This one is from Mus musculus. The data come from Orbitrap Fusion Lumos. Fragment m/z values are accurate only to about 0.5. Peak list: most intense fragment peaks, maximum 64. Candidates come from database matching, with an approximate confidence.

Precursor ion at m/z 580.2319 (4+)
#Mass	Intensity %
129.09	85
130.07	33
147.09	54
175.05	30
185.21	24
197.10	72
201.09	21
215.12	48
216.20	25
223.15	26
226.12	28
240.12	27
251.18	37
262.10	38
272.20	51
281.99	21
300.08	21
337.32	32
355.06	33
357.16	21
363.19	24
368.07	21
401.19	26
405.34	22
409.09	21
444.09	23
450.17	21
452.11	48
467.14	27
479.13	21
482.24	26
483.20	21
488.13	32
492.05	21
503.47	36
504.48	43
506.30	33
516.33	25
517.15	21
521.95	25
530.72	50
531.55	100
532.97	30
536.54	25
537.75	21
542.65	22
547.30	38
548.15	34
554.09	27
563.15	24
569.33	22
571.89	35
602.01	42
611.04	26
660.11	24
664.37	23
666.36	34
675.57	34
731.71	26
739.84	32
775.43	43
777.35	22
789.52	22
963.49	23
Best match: EIS[+79.9663]DDEAEEEKGEKEEEDK - 99%
Modified residues: phosphorylation on S3 | Precursor mass error: -0.9 ppm | Explained intensity: 21% | Bond coverage: 8 of 18 | From protein: Heat shock protein HSP 90-beta (Hsp90ab1, P11499) | Residues: 224-242 | Precursor neutral mass: 2316.898 Da | Order not shown by the fragments: E1-E6, E10-K11, G12-E13, K14-E17
Fragment matches:
- y1-H2O, 129.09
- y1, 147.09
- a2, 215.12
- y2, 262.10
- y8++, 482.24
- y10++, 611.04
- y11++, 675.57
- y12++, 739.84
- y13++, 775.43
- y6, 777.35
- y8, 963.49